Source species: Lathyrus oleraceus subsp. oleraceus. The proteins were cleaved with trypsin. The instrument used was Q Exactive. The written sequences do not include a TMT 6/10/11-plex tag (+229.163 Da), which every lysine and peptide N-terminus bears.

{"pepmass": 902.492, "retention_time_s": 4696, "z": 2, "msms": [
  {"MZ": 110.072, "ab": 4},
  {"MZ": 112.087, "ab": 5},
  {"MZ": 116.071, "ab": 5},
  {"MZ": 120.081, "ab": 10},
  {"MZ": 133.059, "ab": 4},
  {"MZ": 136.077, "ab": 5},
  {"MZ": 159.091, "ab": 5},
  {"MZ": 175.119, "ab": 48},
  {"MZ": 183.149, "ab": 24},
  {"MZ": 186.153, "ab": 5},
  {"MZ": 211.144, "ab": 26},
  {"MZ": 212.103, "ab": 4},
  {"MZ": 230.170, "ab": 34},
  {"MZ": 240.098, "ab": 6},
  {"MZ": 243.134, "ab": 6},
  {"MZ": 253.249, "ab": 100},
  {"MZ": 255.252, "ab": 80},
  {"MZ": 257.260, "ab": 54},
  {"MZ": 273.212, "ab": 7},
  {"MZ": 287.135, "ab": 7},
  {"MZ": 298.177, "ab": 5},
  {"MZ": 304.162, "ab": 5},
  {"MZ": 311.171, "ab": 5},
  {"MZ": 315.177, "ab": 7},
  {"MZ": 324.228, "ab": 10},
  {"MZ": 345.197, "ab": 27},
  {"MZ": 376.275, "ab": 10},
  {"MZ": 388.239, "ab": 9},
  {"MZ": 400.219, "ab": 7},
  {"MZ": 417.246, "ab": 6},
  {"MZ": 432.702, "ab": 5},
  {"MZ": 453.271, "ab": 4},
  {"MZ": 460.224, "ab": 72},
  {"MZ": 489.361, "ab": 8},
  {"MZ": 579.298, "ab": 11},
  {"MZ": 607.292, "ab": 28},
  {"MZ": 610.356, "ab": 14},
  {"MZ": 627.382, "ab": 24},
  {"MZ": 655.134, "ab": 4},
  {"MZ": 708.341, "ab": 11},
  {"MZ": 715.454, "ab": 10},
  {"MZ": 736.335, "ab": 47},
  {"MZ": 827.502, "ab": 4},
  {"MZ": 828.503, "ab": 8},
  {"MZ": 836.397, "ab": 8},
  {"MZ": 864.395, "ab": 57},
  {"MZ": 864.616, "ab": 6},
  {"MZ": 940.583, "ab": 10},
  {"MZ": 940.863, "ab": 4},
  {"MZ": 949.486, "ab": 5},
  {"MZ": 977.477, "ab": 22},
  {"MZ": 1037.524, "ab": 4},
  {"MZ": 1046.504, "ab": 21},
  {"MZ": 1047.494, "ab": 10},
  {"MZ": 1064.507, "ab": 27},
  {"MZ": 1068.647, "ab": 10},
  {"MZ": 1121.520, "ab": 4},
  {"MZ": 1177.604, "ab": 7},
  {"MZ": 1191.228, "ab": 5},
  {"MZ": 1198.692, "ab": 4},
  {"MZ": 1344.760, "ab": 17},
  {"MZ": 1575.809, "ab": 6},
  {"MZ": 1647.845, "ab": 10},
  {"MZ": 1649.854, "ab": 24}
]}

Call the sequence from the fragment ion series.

Neutral mass 1802.969 Da (precursor m/z 902.492, 2+).

Series: y; read from: C-terminus; start: water plus a proton (19.018):
y1 175.119: +156.101 = R
y2 304.162: +129.043 = E
y3 417.246: +113.084 = L/I
y5 627.382: +210.136 = possibly L/I + P
y7 827.502: +200.120 = possibly L/I + S, or T + V
y8 940.583: +113.081 = L/I
y9 1068.647: +128.064 = Q
y11 1344.760: +276.113 = possibly E + F
What is left from the last y ion to MH+: 459.22 = tentatively D + D, after taking off the terminal +229.16

Reading the b ions from the N-terminus, with a proton (1.007) as the start:
b1 345.197: +344.190 = D with the terminal +229.16
b2 460.224: +115.027 = D
b3 607.292: +147.068 = F
b4 736.335: +129.043 = E
b5 864.395: +128.060 = Q
b6 977.477: +113.082 = L/I
b7 1064.507: +87.030 = S
b8 1177.604: +113.097 = L/I

Partial sequence: DDFEQLSL{210.136}LER. Mass does not tell L from I, so L stands for either.

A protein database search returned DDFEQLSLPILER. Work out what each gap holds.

PI weighs 210.137, for the gap of 210.136.
Peptide mass: 1802.962 Da (calculated).

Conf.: high, 99%
Marked peaks:
112.087 → imm. R-NH3
120.081 → imm. F
175.119 → y_1+
183.149 → internal LP-CO
211.144 → internal LP
230.170 → whole tag
243.134 → internal LE
287.135 → y_2-NH3+
298.177 → internal SLP
304.162 → y_2+
324.228 → internal LPI
345.197 → b_1+
400.219 → y_3-NH3+
417.246 → y_3+
453.271 → internal PILE
460.224 → b_2+
579.298 → a_3+
607.292 → b_3+
610.356 → y_5-NH3+
627.382 → y_5+
708.341 → a_4+
736.335 → b_4+
827.502 → y_7+
836.397 → a_5+
864.395 → b_5+
940.583 → y_8+
949.486 → a_6+
977.477 → b_6+
1046.504 → b_7-H2O+
1064.507 → b_7+
1068.647 → y_9+
1177.604 → b_8+
1344.760 → y_11+